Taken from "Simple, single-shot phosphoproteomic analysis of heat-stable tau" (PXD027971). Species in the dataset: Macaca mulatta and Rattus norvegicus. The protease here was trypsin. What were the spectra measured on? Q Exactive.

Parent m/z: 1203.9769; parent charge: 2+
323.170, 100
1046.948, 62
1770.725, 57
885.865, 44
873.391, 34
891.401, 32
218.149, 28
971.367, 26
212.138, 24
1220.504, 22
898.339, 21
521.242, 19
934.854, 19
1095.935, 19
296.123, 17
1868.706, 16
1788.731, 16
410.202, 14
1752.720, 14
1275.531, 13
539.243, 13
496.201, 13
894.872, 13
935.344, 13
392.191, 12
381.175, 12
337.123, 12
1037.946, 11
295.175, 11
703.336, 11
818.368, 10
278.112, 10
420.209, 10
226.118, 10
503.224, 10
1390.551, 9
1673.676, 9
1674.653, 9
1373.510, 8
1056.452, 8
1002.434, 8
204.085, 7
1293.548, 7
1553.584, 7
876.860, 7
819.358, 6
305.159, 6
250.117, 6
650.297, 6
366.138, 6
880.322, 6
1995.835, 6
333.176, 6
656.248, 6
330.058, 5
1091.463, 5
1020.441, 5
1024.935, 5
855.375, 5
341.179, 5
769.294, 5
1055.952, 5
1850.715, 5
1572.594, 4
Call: ESPPQPPADDGSEEPGS[Phospho]ETSDAK - low; or ESPPQPPADDGS[Phospho]EEPGSETSDAK - low
Observed mass: 2405.939 Da
Matched peaks (best match):
  218.149 y2
  333.176 y3
  420.209 y4
  650.297 y6
  971.367 y9
  1373.510 y13
  1868.706 y18
  934.854 y18 2+
  1095.935 y21 2+
  539.243 b5
  1091.463 b11
  873.391 y9-H3PO4
  1002.434 y10-H3PO4
  1275.531 y13-H3PO4
  1390.551 y14-H3PO4
  1673.676 y17-H3PO4
  1770.725 y18-H3PO4
  1850.715 y18-H2O
  885.865 y18-H3PO4 2+
  1995.835 y20-H3PO4
  1046.948 y21-H3PO4 2+
  296.123 b3-H2O
  1788.731 b18-H3PO4
  226.118 PQ internal
  323.170 PPQ internal
  381.175 PPAD internal
  410.202 SPPQ internal
  496.201 PPADD internal